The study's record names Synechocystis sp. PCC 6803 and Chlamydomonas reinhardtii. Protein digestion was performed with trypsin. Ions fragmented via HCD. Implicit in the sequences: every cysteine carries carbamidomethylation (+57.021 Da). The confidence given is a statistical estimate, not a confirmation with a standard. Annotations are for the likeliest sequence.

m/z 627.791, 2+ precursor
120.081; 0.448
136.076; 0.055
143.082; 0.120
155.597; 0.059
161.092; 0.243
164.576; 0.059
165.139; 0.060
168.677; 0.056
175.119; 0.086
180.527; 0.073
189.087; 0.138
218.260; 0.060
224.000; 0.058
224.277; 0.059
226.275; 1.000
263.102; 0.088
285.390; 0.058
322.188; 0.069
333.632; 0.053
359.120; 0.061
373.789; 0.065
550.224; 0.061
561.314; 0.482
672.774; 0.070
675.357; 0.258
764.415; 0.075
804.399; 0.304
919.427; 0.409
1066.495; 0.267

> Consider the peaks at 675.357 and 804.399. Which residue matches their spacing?
It works out to 129.042, which fits glutamate (E) (residue mass 129.043).

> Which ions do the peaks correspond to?
175.12: y1 +R; 322.19: y2 +F; 561.31: y5 +PAA; 675.36: y6 +N; 804.40: y7 +E; 919.43: y8 +D; 1066.50: y9 +F; 189.09: b2 +ST; 161.09: a2; 143.08: AA internal; 263.10: FD internal; 359.12: DEN internal; 120.08: imm(F)

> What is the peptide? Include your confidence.
STFDENPAAFR
Chance of being right: 99%

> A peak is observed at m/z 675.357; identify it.
For m/z 675.357, the assignment is y6: the last 6 residues (NPAAFR), charge 1+.

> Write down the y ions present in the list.
y1, y2, y5, y6, y7, y8 and y9.

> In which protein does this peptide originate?
Magnesium-chelatase subunit ChlI, chloroplastic (CHLI, Q94FT3, Chlamydomonas reinhardtii), residues 297 to 307; it is shared, with other genes numbering 1.

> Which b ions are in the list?
b2.